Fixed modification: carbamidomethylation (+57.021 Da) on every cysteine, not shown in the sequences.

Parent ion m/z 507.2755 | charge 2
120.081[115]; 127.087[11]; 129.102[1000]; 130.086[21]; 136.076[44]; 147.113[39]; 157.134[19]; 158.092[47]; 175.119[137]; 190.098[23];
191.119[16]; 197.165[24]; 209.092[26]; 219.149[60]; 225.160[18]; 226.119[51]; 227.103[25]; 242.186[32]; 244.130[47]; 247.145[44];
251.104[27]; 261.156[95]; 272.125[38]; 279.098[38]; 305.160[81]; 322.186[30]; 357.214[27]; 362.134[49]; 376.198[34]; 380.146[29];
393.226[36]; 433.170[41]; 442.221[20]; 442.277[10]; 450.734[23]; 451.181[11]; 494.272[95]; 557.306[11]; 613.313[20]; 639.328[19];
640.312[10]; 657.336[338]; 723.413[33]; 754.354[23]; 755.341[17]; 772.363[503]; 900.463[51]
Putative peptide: LKDYTAFR - 99%
Molecular formula: C47H72N12O13
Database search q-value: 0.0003
Explained peaks: 772.363 is y6+, 657.336 is y5+, 175.119 is y1+, 120.081 is immonium F, 494.272 is y4+, 305.160 is y2-NH3+, 900.463 is y7+, 362.134 is internal-DYT-H2O, 158.092 is y1-NH3+, 244.130 is internal-KD, 136.076 is immonium Y, 279.098 is internal-DY, 393.226 is y3+, 376.198 is y3-NH3+, 242.186 is b2+, 322.186 is y2+, 380.146 is internal-DYT, 251.104 is internal-DY-CO, 357.214 is b3+, 754.354 is y6-H2O+, 450.734 is y7++, 442.221 is y7-NH3++, 639.328 is y5-H2O+, 225.160 is b2-NH3+, 755.341 is y6-NH3+, 451.181 is internal-DYTA, 640.312 is y5-NH3+

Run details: The sample derives from Treponema denticola ATCC 35405. The sample: strain: ATCC 35405. Proteins were cut into peptides with trypsin. Acquisition details: instrument Q Exactive, fragmentation HCD.